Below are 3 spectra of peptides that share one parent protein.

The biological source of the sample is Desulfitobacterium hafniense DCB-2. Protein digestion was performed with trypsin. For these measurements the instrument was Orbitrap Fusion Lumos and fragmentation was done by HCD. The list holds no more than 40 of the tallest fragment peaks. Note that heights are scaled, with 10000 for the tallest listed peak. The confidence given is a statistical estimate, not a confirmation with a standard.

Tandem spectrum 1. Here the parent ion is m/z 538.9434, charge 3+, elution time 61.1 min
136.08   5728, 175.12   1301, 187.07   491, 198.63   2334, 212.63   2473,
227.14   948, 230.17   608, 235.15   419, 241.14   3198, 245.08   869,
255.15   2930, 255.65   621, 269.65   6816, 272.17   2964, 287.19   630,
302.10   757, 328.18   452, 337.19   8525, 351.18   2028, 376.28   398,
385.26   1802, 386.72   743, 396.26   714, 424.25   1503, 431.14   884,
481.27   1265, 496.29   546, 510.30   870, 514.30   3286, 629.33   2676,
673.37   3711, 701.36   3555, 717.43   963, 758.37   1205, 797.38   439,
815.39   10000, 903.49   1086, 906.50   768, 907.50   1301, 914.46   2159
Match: [+229.1629]-GHGGYVGEDQ[+0.9840]IPR
Estimated probability: 0.99
Could also be: none
Annotation:
| m/z | ion |
|---|---|
| 136.08 | imm. Y |
| 175.12 | y1 |
| 187.07 | internal GE |
| 212.63 | b2^2+ |
| 230.17 | cleaved tag |
| 241.14 | b3^2+ |
| 245.08 | internal ED |
| 255.15 | y2-17 |
| 269.65 | b4^2+ |
| 272.17 | y2 |
| 287.19 | b1 |
| 302.10 | internal GED |
| 351.18 | b5^2+ |
| 385.26 | y3 |
| 396.26 | a2 |
| 424.25 | b2 |
| 431.14 | internal GEDQ[+0.9840] |
| 481.27 | b3 |
| 496.29 | y4-18 |
| 514.30 | y4 |
| 629.33 | y5 |
| 673.37 | a5 |
| 701.36 | b5 |
| 758.37 | y6 |
| 797.38 | y7-18 |
| 815.39 | y7 |
| 914.46 | y8 |

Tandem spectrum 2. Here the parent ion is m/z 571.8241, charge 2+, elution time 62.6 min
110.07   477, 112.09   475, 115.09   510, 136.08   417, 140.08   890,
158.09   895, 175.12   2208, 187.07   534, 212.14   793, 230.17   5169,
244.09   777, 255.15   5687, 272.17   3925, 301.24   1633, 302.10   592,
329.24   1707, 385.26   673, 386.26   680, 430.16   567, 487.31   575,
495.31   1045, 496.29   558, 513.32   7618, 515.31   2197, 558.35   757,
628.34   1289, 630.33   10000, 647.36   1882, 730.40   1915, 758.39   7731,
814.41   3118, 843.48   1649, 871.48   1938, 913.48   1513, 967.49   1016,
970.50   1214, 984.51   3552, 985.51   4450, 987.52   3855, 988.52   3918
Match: [+229.1629]-VGEDQIPR
Estimated probability: 0.99
Could also be: none
Annotation:
| m/z | ion |
|---|---|
| 112.09 | imm. R-17 |
| 158.09 | y1-17 |
| 175.12 | y1 |
| 187.07 | internal GE |
| 230.17 | cleaved tag |
| 244.09 | internal DQ |
| 255.15 | y2-17 |
| 272.17 | y2 |
| 301.24 | a1 |
| 302.10 | internal GED |
| 329.24 | b1 |
| 385.26 | y3 |
| 386.26 | b2 |
| 430.16 | internal GEDQ |
| 487.31 | a3 |
| 495.31 | y4-18 |
| 496.29 | y4-17 |
| 513.32 | y4 |
| 515.31 | b3 |
| 628.34 | y5 |
| 630.33 | b4 |
| 730.40 | a5 |
| 758.39 | b5 |
| 814.41 | y7 |
| 843.48 | a6 |
| 871.48 | b6 |

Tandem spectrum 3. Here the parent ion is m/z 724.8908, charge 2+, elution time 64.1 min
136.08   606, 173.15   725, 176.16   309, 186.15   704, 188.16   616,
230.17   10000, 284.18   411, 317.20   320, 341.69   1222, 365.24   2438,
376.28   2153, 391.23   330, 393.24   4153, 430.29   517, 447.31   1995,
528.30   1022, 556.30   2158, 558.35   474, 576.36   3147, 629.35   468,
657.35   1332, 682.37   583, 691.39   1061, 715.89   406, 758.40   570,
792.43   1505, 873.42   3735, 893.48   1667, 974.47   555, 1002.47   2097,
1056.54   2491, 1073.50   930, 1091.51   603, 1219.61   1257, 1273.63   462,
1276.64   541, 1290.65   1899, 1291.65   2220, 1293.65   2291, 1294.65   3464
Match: [+229.1629]-YYTTDEAK[+229.1629]
Estimated probability: 0.99
Could also be: none
Annotation:
| m/z | ion |
|---|---|
| 136.08 | imm. Y |
| 230.17 | cleaved tag |
| 365.24 | a1 |
| 376.28 | y1 |
| 393.24 | b1 |
| 430.29 | y2-17 |
| 447.31 | y2 |
| 528.30 | a2 |
| 556.30 | b2 |
| 558.35 | y3-18 |
| 576.36 | y3 |
| 629.35 | a3 |
| 657.35 | b3 |
| 691.39 | y4 |
| 715.89 | parent-18^2+ |
| 758.40 | b4 |
| 792.43 | y5 |
| 873.42 | b5 |
| 893.48 | y6 |
| 974.47 | a6 |
| 1002.47 | b6 |
| 1056.54 | y7 |
| 1073.50 | b7 |

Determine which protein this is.
1,4-dihydroxy-2-naphthoyl-CoA synthase (menB, B8FTZ0).

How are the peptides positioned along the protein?
GHGGYVGEDQIPR (87-99), VGEDQIPR (92-99), YYTTDEAK (251-258).

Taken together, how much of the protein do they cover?
8% of the sequence (21 out of 279 residues).